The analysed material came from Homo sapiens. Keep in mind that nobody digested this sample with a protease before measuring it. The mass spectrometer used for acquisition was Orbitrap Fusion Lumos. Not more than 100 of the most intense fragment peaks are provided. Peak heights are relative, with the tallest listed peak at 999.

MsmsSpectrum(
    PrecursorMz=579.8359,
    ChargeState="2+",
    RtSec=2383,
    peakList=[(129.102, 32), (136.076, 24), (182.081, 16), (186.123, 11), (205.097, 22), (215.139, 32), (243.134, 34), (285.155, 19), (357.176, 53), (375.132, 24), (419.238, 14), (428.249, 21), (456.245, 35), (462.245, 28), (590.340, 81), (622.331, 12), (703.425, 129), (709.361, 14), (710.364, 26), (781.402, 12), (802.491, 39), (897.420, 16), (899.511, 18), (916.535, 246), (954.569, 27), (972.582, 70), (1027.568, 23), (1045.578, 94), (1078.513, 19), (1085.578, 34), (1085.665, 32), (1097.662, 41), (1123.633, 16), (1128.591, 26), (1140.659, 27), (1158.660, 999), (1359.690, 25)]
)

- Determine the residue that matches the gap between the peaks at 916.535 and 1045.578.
  Observed difference: 129.043. Matching residue: glutamate (E). Residue mass: 129.043.

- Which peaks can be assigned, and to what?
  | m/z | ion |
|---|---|
| 205.097 | y1 +W |
| 462.245 | y3 +TR |
| 590.340 | y4 +K |
| 703.425 | y5 +I |
| 802.491 | y6 +V |
| 916.535 | y7 +N |
| 1045.578 | y8 +E |
| 243.134 | b2 +LE |
| 357.176 | b3 +N |
| 456.245 | b4 +V |
| 954.569 | b8 |
| 899.511 | y7-NH3 |
| 1027.568 | y8-H2O |
| 215.139 | a2 |
| 428.249 | a4 |
| 1158.660 | p |

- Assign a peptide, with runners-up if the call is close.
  {"LENVIKTRW": "confident"}

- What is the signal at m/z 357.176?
  The ion b3 gives the peak at m/z 357.176; it corresponds to the first 3 residues (LEN), charge 1+.